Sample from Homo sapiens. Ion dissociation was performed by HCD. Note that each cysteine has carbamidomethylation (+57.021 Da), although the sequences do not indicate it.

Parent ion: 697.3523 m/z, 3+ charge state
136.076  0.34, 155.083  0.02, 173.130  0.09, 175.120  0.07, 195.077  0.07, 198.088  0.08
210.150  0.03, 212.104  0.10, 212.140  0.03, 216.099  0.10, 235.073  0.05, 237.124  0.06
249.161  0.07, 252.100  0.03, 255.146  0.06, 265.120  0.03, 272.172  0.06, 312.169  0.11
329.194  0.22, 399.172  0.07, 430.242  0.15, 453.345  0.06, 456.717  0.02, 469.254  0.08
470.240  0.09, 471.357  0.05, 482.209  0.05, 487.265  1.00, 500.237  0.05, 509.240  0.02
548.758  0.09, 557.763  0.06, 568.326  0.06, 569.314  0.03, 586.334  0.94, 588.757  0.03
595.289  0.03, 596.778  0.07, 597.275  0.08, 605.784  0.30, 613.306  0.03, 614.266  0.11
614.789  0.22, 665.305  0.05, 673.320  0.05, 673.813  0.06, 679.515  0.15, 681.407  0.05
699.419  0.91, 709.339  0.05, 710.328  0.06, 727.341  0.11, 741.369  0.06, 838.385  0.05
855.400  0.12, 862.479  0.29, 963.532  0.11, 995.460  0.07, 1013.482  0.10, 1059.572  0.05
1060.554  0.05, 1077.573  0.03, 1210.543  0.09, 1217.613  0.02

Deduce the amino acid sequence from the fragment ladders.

The uncharged mass of the precursor at m/z 697.3523 (3+) is 2089.035 Da.

Reading from the C-terminal end, the y series starts at water plus a proton (19.018):
y1 175.120: +156.102 = R
y2 272.172: +97.052 = P
y3 329.194: +57.022 = G
y4 430.242: +101.048 = T
y5 487.265: +57.023 = G
y6 586.334: +99.069 = V
y7 699.419: +113.085 = L/I
y8 862.479: +163.060 = Y
y9 963.532: +101.053 = T
y10 1077.573: +114.041 = N
Delta mass, final y ion to intact peptide (MH+): 1012.47 = an open gap

b ladder (N-terminus first), start = proton (1.007):
b2 212.104: +211.097 = a gap that could be N + P
b? 614.266: +402.162 = an open gap
b? 727.341: +113.075 = L/I
b? 855.400: +128.059 = Q
b? 1013.482: +158.082 = a gap that could be A + S, or G + T

These singly charged ions give only part of the sequence: [211.097][402.162]LQ[158.082]NTYLVGTGPR. Each L may be isoleucine.

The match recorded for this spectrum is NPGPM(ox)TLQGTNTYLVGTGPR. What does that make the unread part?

211.097 Da is NP, whose residues add up to 211.096.
402.162 Da is GPM(ox)T, whose residues add up to 402.157.
158.082 Da is GT, whose residues add up to 158.069.
Total: 2089.026 Da calculated, 2089.035 Da from the precursor.

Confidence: 99%
What each peak is: 136.08 (imm(Y)), 155.08 (int. PG), 175.12 (y1), 195.08 (b2-17), 198.09 (int. TN-18), 212.10 (b2), 216.10 (int. TN), 237.12 (int. TY-28), 252.10 (b3-17), 255.15 (y2-17), 265.12 (int. TY), 272.17 (y2), 312.17 (y3-17), 329.19 (y3), 399.17 (int. PGPM(ox)), 430.24 (y4), 469.25 (y5-18), 470.24 (y5-17), 487.27 (y5), 568.33 (y6-18), 569.31 (y6-17), 586.33 (y6), 613.31 (int. PGPM(ox)TL), 614.27 (b6), 681.41 (y7-18), 699.42 (y7), 709.34 (b7-18), 710.33 (b7-17), 727.34 (b7), 838.39 (b8-17), 855.40 (b8), 862.48 (y8), 963.53 (y9), 995.46 (b10-18), 1013.48 (b10), 1059.57 (y10-18), 1060.55 (y10-17), 1077.57 (y10), 1210.54 (b12-18)